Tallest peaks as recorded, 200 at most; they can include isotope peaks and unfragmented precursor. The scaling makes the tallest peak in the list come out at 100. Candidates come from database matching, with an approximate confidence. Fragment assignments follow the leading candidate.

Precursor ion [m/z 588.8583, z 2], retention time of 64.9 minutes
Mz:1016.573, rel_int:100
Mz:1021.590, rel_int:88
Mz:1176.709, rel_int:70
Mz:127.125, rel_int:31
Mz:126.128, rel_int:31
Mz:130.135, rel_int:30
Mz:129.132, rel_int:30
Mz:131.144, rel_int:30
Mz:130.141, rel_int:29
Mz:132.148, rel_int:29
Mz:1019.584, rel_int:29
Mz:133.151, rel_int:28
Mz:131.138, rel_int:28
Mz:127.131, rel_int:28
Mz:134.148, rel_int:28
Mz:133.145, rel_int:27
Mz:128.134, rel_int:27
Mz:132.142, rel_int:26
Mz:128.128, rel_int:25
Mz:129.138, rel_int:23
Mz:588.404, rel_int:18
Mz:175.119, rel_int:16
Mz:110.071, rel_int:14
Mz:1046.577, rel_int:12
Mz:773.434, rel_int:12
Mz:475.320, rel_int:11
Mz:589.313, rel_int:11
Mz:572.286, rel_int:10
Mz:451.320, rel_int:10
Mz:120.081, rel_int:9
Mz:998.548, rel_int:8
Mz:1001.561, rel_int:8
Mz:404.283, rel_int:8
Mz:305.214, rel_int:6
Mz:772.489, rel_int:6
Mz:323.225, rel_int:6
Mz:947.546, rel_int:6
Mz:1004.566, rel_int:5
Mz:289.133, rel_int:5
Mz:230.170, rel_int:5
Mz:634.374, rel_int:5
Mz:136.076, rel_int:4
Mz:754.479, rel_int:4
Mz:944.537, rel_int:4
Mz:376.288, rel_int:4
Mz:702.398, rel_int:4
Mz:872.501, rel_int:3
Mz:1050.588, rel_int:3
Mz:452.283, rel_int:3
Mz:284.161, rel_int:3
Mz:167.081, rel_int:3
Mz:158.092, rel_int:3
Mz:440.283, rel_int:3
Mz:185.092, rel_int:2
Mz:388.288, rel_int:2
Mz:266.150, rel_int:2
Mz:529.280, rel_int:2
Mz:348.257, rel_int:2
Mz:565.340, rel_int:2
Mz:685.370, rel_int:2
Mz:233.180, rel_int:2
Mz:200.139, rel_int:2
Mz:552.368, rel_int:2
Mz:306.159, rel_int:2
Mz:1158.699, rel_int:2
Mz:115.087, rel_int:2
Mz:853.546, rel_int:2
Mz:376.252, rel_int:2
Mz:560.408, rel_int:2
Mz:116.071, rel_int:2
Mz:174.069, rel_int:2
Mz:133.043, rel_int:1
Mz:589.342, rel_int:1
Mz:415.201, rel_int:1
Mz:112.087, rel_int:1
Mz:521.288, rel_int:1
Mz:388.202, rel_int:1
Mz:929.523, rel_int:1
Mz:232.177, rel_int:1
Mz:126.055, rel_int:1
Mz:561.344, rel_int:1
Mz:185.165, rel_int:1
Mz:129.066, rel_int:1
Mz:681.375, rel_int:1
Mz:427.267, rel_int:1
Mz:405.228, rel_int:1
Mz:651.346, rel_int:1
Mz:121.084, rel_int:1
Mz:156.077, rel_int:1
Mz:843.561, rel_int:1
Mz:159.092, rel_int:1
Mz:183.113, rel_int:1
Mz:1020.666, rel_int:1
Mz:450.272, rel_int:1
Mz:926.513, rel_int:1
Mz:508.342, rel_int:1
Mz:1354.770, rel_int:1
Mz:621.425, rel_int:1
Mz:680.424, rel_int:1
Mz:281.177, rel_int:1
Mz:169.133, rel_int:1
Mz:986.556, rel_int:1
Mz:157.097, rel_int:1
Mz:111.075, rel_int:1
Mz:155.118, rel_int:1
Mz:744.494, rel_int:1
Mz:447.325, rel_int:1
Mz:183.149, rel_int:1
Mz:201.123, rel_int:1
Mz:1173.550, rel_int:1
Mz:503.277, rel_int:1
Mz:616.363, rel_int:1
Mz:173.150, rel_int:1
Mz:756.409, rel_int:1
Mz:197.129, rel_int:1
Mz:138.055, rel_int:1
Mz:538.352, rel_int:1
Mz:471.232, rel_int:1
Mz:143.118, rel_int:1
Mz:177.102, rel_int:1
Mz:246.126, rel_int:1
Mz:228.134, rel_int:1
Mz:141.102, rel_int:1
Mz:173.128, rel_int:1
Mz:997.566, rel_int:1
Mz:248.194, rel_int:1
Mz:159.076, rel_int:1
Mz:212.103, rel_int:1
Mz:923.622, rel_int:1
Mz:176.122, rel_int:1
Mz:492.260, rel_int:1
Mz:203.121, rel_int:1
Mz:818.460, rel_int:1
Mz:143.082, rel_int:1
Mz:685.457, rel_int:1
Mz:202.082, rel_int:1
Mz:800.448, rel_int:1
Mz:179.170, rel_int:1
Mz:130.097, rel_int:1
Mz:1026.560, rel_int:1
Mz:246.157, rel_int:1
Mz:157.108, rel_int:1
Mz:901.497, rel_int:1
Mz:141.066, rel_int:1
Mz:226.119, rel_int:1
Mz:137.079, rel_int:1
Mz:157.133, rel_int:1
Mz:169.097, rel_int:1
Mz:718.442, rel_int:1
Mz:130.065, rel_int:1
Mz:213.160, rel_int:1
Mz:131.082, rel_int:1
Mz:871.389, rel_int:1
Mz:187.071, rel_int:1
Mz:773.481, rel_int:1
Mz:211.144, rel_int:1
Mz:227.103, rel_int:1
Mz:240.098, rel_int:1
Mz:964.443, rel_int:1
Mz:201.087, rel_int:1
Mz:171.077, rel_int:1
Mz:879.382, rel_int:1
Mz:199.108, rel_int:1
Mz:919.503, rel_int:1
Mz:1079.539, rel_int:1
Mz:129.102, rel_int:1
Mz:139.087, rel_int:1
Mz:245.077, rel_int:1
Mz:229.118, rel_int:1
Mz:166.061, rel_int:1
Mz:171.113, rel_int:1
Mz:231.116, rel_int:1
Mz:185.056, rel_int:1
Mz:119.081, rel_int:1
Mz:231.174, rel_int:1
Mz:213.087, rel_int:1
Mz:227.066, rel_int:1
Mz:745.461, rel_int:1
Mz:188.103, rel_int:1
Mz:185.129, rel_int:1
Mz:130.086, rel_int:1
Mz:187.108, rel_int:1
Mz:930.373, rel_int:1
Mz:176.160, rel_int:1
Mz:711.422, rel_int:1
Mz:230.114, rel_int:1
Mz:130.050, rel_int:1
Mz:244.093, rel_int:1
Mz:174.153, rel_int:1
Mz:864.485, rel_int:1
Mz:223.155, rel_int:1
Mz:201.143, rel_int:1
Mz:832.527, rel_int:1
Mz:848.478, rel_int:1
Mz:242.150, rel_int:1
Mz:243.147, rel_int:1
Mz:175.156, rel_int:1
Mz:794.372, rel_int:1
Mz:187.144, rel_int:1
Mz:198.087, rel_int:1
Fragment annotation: y1 (175.119); y2 (306.159); y3 (405.228); y4 (492.260); y6 (702.398); y7 (773.434); b1 (404.283); b2 (475.320); b4 (685.457); b5 (772.489); y1-H2O (157.108); y1-NH3 (158.092); y2-NH3 (289.133); y3-NH3 (388.202); y5-NH3 (572.286); y6-NH3 (685.370); y7-NH3 (756.409); b5-H2O (754.479); b6-H2O (853.546); a1 (376.288); a2 (447.325); a3 (560.408); a5 (744.494); parent (1176.709); imm R-NH3 (112.087); whole tag (305.214); reporter ion (126.128); reporter ion (127.125); reporter ion (127.131); reporter ion (128.128); reporter ion (128.134); reporter ion (129.132); reporter ion (129.138); reporter ion (130.135); reporter ion (130.141); reporter ion (131.138); reporter ion (131.144); reporter ion (132.142); reporter ion (132.148); reporter ion (133.145); reporter ion (133.151); reporter ion (134.148); y1 isotope (176.122)
Putative IDs: {"[+304.2071]-VALPSVMR": "99%"}
PTMs: a TMTpro tag on the N-terminus | Molecular formula: C46[13C]7H94N12[15N]2O13S | Theoretical neutral mass: 1175.7021 Da | Error: -0.0 ppm | Explained intensity: 58% | Bond coverage: 6 of 7 | Protein match: Mucolipin TRP cation channel 1 (Mcoln1, D3ZRF9) | Taxon: Rattus norvegicus | Observed mass: 1175.702 Da

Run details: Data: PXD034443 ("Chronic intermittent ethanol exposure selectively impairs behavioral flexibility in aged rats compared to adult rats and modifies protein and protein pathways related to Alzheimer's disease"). Source species: Rattus norvegicus. Recorded for this sample: material: hippocampus; time: young adult (8 weeks old at start); tmt mix: ethanol gavage and water gavage rats; fraction: 14. Protein digestion was performed with trypsin. Recorded on Q Exactive HF.